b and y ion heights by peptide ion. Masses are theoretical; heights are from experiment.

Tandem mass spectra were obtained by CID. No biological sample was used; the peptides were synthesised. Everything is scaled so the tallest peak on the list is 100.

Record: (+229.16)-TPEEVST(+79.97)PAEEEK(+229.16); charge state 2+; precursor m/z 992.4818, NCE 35
(331.218,5) b1+
(376.276,5) y1+
(505.318,6) y2+
(557.313,5) b3+
(634.361,8) y3+
(686.356,9) b4+
(714.329,1) y10++
(763.404,5) y4+
(785.424,12) b5+
(827.377,5) y12++
(834.441,1) y5+
(872.456,5) b6+
(931.493,100) y6+
(1199.539,5) y8+
(1221.560,2) b9+
(1298.608,3) y9+
(1350.603,3) b10+
(1479.645,2) b11+
(1556.693,2) y11+
(1608.688,2) b12+
(1653.746,5) y12+

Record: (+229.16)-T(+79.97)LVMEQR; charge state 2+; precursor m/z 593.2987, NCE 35
(175.119,8) y1+
(303.178,100) y2+
(331.668,3) y5++
(411.184,26) b1+
(432.220,15) y3+
(524.268,8) b2+
(563.261,59) y4+
(623.337,45) b3+
(662.329,25) y5+
(754.377,20) b4+
(775.413,65) y6+
(883.420,74) b5+
(1011.478,10) b6+

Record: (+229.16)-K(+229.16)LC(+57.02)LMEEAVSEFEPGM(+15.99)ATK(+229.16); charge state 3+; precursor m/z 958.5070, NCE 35
(376.276,3) y1+
(425.239,6) y6++
(477.323,2) y2+
(548.361,5) y3+
(617.359,2) b6++
(671.332,1) y10++
(681.880,4) b7++
(695.396,1) y4+
(717.398,14) b8++
(752.417,3) y5+
(766.933,24) b9++
(810.449,10) b10++
(849.470,43) y6+
(874.970,22) b11++
(948.504,10) b12++
(978.513,7) y7+
(1013.026,100) b13++
(1061.552,3) b14++
(1090.063,2) b15++
(1125.581,10) y8+
(1163.580,5) b16++
(1199.099,3) b17++
(1249.623,5) b18++
(1254.624,3) y9+
(1341.656,6) y10+
(1433.790,1) b8+
(1532.858,2) b9+

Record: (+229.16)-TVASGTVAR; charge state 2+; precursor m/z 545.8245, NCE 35
(175.119,59) y1+
(246.156,5) y2+
(295.666,4) y6++
(331.218,43) b1+
(345.224,9) y3+
(430.286,43) b2+
(446.272,9) y4+
(501.323,56) b3+
(503.294,22) y5+
(588.355,19) b4+
(590.326,34) y6+
(645.377,16) b5+
(661.363,65) y7+
(746.425,64) b6+
(760.431,77) y8+
(845.493,52) b7+
(916.530,100) b8+

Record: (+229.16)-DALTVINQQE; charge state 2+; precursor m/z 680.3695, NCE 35
(276.119,9) y2+
(345.197,5) b1+
(404.178,5) y3+
(416.234,3) b2+
(518.221,48) y4+
(529.318,17) b3+
(630.366,19) b4+
(631.305,35) y5+
(729.434,53) b5+
(730.373,30) y6+
(831.421,13) y7+
(842.518,100) b6+
(944.505,2) y8+
(956.561,21) b7+
(1015.542,1) y9+
(1084.620,22) b8+